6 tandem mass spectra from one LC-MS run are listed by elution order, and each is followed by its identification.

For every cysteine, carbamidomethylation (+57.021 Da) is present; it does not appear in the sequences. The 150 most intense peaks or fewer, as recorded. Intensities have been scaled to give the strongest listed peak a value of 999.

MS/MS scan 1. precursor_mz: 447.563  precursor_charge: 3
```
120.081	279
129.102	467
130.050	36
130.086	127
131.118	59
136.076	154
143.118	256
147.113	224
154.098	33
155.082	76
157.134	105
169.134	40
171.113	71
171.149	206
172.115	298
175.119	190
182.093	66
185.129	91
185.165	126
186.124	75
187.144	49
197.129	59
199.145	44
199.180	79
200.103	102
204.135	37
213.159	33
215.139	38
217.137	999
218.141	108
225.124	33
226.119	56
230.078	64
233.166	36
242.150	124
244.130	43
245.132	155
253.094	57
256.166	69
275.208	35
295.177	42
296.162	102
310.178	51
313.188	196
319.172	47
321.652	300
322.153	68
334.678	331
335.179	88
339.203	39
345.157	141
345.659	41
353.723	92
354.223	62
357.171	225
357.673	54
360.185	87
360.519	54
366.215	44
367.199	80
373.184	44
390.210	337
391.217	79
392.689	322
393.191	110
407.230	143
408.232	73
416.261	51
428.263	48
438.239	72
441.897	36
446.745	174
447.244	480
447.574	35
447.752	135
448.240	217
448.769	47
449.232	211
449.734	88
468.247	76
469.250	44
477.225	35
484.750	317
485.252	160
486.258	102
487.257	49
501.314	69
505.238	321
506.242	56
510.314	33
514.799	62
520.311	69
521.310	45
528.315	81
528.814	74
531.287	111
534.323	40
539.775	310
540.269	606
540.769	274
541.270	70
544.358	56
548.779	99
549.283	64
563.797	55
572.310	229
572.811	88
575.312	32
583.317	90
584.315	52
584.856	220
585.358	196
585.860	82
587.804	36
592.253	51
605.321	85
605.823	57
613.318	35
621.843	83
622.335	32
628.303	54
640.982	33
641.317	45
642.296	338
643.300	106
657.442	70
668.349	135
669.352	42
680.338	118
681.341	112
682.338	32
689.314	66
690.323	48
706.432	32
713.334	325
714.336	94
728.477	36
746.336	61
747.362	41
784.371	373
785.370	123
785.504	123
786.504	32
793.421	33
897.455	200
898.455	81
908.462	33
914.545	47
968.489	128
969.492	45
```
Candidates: {"MLQALAAHDAGSR": "99%"}
Fragment matches: 217.137 a2, 540.269 b11²⁺, 784.371 y8, 642.296 y6, 390.210 y4, 713.334 y7, 392.689 y8²⁺, 505.238 y5, 484.750 y10²⁺, 539.775 y11-H2O²⁺, 321.652 y6²⁺, 540.769 b11²⁺ M+1, 357.171 y7²⁺, 449.232 y9²⁺, 897.455 y9, 313.188 internal LQA, 175.119 y1, 485.252 y10²⁺ M+1, 245.132 b2, 968.489 y10, 242.150 internal LQ, 785.370 y8 M+1, 393.191 y8²⁺ M+1, 218.141 a2 M+1, 643.300 y6 M+1, 157.134 internal AL-CO, 200.103 internal QA, 548.779 y11²⁺, 714.336 y7 M+1, 185.129 internal AL, 449.734 y9²⁺ M+1, 605.321 y12²⁺, 898.455 y9 M+1, 391.217 y4 M+1, 541.270 b11²⁺ M+2, 256.166 internal ALA, 322.153 y6²⁺ M+1, 549.283 y11²⁺ M+1, 253.094 internal HD, 605.823 y12²⁺ M+1, 506.242 y5 M+1, 357.673 y7²⁺ M+1, 319.172 y3, 969.492 y10 M+1

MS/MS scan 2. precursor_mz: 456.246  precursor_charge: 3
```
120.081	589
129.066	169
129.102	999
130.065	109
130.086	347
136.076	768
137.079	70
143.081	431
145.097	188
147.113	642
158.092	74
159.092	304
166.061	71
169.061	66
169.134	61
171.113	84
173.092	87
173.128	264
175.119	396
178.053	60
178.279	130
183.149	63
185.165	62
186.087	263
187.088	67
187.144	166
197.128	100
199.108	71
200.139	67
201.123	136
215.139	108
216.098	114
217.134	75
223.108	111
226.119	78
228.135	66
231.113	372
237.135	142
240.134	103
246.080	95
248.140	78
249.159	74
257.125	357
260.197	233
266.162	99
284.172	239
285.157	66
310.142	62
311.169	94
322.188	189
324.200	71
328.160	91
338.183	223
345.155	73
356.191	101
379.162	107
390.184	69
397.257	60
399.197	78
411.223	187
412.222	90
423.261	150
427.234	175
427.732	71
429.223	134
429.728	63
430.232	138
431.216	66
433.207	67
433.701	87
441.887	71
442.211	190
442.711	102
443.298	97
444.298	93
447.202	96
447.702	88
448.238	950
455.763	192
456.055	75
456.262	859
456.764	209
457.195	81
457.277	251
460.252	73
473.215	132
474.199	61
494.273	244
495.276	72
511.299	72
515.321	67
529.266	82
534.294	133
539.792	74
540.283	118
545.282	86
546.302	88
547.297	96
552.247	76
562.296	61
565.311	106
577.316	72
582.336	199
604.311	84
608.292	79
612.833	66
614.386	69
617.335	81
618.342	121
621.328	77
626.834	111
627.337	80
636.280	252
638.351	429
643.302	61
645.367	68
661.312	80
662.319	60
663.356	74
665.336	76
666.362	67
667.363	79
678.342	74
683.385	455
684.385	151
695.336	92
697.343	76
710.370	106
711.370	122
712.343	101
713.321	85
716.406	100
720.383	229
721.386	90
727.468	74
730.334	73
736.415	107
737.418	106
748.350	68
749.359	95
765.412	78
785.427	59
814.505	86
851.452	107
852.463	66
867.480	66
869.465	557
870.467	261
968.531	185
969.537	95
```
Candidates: {"AAAGQVWTANLHK": "99%"}
Fragment matches: 129.102 y1-H2O, 147.113 y1, 869.465 y7, 683.385 y6, 143.081 b2, 257.125 internal AGQ, 130.086 y1-NH3, 159.092 imm. W, 870.467 y7 M+1, 494.273 y4-NH3, 284.172 y2, 582.336 y5, 968.531 y8, 684.385 y6 M+1, 473.215 internal WTAN, 540.283 y9-NH3²⁺, 851.452 y7-H2O, 565.311 y5-NH3, 356.191 internal AGQV, 266.162 y2-H2O, 969.537 y8 M+1, 328.160 internal AAGQ, 604.311 y11-NH3²⁺, 399.197 b5, 539.792 y9-H2O²⁺, 511.299 y4, 495.276 y4-NH3 M+1, 666.362 y6-NH3, 852.463 y7-H2O M+1, 285.157 internal GQV, 612.833 y11²⁺, 397.257 y3

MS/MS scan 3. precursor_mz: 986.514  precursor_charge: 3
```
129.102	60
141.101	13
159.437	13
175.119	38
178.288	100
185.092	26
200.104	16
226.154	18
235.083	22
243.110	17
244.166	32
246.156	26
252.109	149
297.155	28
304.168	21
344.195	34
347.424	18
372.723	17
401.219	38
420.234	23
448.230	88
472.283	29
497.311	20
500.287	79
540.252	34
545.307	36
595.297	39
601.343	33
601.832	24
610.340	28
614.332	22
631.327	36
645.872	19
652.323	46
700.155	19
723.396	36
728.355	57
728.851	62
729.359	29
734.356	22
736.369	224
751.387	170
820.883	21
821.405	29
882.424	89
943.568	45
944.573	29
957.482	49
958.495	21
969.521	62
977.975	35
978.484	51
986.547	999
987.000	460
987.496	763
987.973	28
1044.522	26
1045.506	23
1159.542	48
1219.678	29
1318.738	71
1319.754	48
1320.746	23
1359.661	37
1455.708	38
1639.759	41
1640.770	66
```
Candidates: {"KLPQHLSTVGTGVPSPAQDSPEAELSSPK": "90%"}
Fragment matches: 1318.738 b13, 1640.770 y16 M+1, 728.851 y14²⁺ M+1, 129.102 y1-H2O, 728.355 y14²⁺, 957.482 y9, 1159.542 y11, 1639.759 y16, 1455.708 y14, 601.343 b12-H2O²⁺, 244.166 y2, 1219.678 b12, 729.359 y14²⁺ M+2, 610.340 b12²⁺, 1044.522 y10, 601.832 b12-NH3²⁺, 226.154 y2-H2O

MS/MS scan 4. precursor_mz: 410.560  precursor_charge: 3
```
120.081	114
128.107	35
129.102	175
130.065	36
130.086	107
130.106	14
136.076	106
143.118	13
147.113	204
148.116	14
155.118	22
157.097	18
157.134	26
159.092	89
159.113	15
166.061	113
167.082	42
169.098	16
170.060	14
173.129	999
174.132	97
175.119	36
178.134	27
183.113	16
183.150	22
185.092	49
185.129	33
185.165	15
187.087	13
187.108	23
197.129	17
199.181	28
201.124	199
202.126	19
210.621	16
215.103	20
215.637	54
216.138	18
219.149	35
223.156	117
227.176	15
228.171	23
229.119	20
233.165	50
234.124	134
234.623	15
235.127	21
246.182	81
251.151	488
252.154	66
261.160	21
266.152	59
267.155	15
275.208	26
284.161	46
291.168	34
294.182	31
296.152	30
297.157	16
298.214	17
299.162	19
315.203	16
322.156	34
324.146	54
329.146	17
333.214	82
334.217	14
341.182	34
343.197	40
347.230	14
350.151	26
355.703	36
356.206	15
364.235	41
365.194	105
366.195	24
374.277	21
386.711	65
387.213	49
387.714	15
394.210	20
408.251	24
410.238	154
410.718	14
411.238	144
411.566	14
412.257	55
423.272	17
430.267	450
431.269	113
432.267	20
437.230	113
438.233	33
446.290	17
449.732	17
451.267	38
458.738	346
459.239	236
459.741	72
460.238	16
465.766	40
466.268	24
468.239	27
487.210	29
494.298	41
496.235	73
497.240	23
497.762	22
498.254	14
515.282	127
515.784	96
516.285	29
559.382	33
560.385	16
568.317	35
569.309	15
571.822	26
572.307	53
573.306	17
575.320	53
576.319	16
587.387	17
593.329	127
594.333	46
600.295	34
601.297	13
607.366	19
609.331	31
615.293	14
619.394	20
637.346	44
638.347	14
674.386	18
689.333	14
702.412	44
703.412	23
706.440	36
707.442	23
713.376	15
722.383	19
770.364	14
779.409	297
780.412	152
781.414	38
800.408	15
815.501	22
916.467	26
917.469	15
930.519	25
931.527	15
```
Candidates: {"SLLHWYPSVK": "99%"}
Fragment matches: 173.129 a2, 251.151 internal LH, 430.267 y4, 458.738 y7²⁺, 779.409 y6, 459.239 y7²⁺ M+1, 147.113 y1, 201.124 b2, 129.102 y1-H2O, 780.412 y6 M+1, 515.282 y8²⁺, 593.329 y5, 223.156 internal LH-CO, 437.230 internal LHW, 431.269 y4 M+1, 130.086 y1-NH3, 136.076 imm. Y, 174.132 a2 M+1, 515.784 y8²⁺ M+1, 159.092 imm. W, 333.214 y3, 246.182 y2, 459.741 y7²⁺ M+2, 252.154 internal LH M+1, 266.152 internal PSV-H2O, 412.257 y4-H2O, 215.637 y4²⁺, 324.146 internal HW, 575.320 y5-H2O, 185.092 internal PS, 594.333 y5 M+1, 284.161 internal PSV, 637.346 b5, 167.082 internal PS-H2O, 364.235 internal LLH, 781.414 y6 M+2, 451.267 b4, 600.295 internal LHWY, 322.156 internal WY-CO, 438.233 internal LHW M+1, 296.152 internal HW-CO, 487.210 internal HWY, 516.285 y8²⁺ M+2, 199.181 internal LL-CO, 571.822 y9²⁺, 350.151 internal WY, 916.467 y7, 228.171 y2-H2O, 187.108 internal SV, 202.126 b2 M+1, 157.097 internal PS-CO, 216.138 y4²⁺ M+1, 449.732 y7-H2O²⁺, 423.272 a4, 315.203 y3-H2O, 183.113 b2-H2O, 460.238 y7²⁺ M+3, 576.319 y5-H2O M+1, 169.098 internal SV-H2O, 159.113 internal SV-CO, 800.408 b6, 917.469 y7 M+1, 227.176 internal LL, 267.155 internal PSV-H2O M+1, 334.217 y3 M+1, 148.116 y1 M+1, 130.106 y1-H2O M+1, 638.347 b5 M+1, 601.297 internal LHWY M+1

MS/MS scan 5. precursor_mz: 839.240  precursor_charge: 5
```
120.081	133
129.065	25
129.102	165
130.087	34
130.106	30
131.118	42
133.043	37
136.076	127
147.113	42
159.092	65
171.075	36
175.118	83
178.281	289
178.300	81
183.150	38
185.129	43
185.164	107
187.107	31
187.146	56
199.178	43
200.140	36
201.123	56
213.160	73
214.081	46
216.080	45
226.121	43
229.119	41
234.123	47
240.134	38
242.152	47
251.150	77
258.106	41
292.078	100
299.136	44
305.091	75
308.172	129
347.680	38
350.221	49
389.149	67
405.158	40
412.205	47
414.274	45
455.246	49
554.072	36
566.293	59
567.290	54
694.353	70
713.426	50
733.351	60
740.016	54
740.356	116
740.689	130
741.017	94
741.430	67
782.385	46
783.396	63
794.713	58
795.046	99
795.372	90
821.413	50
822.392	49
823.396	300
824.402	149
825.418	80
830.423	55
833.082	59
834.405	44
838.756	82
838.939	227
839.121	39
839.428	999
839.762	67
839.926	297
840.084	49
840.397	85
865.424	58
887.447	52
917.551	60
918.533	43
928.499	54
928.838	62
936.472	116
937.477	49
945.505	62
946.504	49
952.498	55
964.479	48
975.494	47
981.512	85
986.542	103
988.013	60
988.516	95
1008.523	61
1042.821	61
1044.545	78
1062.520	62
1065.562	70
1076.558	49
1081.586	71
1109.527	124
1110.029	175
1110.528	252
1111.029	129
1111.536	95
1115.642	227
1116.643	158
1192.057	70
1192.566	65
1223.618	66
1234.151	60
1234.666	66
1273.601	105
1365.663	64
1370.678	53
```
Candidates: {"IHVSEQELQSTSATTIDDSHLEELKTALPTPDKLLGFK": "90%"}
Fragment matches: 823.396 b7, 1115.642 y10, 129.102 y1-H2O, 1116.643 y10 M+1, 824.402 b7 M+1, 120.081 imm. F, 936.472 b8, 251.150 b2, 694.353 b6, 917.551 y8, 1234.151 y22²⁺, 566.293 b5, 937.477 b8 M+1, 350.221 b3, 412.205 b7²⁺, 414.274 internal LKTA, 147.113 y1, 347.680 b6²⁺, 130.087 y1-NH3, 130.106 y1-H2O M+1

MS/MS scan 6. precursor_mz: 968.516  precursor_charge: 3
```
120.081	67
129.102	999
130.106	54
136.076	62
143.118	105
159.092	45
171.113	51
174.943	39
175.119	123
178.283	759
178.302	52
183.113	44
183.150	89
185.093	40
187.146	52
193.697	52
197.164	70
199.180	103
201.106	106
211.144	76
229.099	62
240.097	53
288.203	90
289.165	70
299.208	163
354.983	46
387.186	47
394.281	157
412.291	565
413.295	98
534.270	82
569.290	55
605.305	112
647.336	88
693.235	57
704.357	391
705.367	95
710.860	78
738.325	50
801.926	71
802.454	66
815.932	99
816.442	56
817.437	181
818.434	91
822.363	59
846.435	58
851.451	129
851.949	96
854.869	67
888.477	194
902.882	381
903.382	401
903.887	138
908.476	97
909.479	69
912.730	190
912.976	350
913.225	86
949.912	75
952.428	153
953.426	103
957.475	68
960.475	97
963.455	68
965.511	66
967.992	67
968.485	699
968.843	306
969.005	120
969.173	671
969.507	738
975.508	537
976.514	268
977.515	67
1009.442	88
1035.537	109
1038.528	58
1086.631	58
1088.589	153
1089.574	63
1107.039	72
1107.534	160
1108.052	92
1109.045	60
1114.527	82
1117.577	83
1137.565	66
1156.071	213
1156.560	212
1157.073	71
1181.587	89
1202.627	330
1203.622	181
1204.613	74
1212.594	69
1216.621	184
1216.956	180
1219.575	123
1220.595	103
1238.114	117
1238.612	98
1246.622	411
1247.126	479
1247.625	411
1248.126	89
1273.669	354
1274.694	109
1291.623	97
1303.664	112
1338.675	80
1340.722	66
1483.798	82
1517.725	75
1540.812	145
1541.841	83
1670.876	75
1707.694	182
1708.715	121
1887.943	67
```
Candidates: {"GLKIPGLEHASMEGPIANLSALGTEELR": "99%"}
Fragment matches: 412.291 b4, 975.508 y9, 1247.126 y24²⁺ M+1, 1247.625 y24²⁺ M+2, 1246.622 y24²⁺, 704.357 y6, 1273.669 y12, 1202.627 y11, 976.514 y9 M+1, 888.477 y8, 817.437 y7, 1203.622 y11 M+1, 299.208 b3, 394.281 b4-H2O, 1088.589 y10, 1540.812 y15, 851.451 b17²⁺, 175.119 y1, 1238.114 y24-NH3²⁺, 605.305 internal PGLEHA, 1035.537 b21-NH3²⁺, 143.118 a2, 815.932 b16²⁺, 1238.612 y24-NH3²⁺ M+1, 413.295 b4 M+1, 908.476 b18²⁺, 851.949 b17²⁺ M+1, 818.434 y7 M+1, 288.203 y2, 1248.126 y24²⁺ M+3, 647.336 y5, 1483.798 y14, 534.270 internal PGLEH, 710.860 b14²⁺, 1887.943 y18, 977.515 y9 M+2, 816.442 b16²⁺ M+1, 171.113 b2

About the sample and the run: This one is from Mus musculus. Recorded for this sample: material: chromatoid body from testis; genotype: control (Smg6 floxed, Ngn3-Cre negative); extract: DDX4 immunoprecipitation (chromatoid body isolation). Protease used: trypsin. MS2 spectra: HCD, acquired on LTQ Orbitrap Elite.